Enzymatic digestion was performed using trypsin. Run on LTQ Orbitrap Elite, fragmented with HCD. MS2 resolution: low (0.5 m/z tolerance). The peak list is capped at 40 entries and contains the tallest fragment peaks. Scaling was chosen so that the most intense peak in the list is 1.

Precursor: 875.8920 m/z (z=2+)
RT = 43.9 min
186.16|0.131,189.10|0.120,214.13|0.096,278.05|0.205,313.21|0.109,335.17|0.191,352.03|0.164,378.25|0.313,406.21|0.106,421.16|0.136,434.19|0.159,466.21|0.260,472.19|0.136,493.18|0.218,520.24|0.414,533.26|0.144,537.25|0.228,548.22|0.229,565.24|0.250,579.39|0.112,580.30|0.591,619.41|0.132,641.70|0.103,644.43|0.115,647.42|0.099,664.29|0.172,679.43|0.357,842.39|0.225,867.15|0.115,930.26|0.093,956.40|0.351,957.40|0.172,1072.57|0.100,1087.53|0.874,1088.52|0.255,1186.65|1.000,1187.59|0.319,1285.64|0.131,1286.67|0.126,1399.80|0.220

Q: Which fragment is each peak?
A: 378.25 -> y4; 493.18 -> y5; 580.30 -> y6; 679.43 -> y7; 842.39 -> y8; 956.40 -> y9; 1087.53 -> y10; 1186.65 -> y11; 1285.64 -> y12; 1399.80 -> y13; 189.10 -> b2; 352.03 -> b3; 466.21 -> b4; 565.24 -> b5; 664.29 -> b6; 1072.57 -> b9; 186.16 -> y2-H2O; 548.22 -> b5-NH3; 647.42 -> b6-NH3; 537.25 -> a5; 867.15 -> precursor-H2O 2+; 957.40 -> y9 isotope; 1088.52 -> y10 isotope; 1187.59 -> y11 isotope; 1286.67 -> y12 isotope

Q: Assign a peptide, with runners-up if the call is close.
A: MGYNVVMNYVSDSSGK
Posterior probability: 0.99

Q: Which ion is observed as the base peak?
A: m/z 1186.65 is assigned as y11, that is, the last 11 residues (VMNYVSDSSGK), charge 1+.